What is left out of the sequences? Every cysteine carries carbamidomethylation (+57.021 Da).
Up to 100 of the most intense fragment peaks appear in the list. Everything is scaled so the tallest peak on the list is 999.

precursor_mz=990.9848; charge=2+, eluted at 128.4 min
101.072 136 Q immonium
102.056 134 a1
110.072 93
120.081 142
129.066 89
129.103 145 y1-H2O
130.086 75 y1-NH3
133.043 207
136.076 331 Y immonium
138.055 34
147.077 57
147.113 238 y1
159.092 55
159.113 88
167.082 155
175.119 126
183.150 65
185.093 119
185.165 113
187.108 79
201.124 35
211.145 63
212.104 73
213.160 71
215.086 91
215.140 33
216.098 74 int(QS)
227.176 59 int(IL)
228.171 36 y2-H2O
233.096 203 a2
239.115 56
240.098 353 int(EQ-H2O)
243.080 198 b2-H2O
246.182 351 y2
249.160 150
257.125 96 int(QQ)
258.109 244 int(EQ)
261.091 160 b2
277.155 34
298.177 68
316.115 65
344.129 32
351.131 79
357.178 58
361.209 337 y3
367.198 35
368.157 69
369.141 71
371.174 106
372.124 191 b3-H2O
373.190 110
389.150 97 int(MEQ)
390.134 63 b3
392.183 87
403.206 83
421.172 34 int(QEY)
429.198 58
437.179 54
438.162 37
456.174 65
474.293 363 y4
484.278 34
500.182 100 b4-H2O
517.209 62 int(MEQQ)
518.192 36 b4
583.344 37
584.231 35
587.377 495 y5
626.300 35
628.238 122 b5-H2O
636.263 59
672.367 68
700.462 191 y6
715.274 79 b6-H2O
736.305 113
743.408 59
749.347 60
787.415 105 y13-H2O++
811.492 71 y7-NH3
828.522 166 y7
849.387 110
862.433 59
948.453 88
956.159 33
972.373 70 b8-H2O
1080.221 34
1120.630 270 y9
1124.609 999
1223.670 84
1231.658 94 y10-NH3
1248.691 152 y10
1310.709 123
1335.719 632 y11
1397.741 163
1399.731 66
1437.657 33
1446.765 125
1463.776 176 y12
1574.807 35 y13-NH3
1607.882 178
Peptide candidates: {"EMEQQSQEYQILLDVK": "99%"}
Mods: none; Calculated mass: 1979.9510 Da; Explained intensity: 54%; Source protein: Keratin, type I cytoskeletal 16 (KRT16, P08779); Position in protein: 392-407; Protein's organism: Homo sapiens; Precursor neutral mass: 1979.955 Da; Residues the ladder does not order: E1-M2, E8-Y9

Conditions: The sample was obtained from Homo sapiens. Sample conditions: material: stimulated saliva; extract: LysC and trypsin digest; method: nano-LC C18 reversed phase, Q Exactive HF, top12 DDA HCD. Fragment ions were generated by HCD.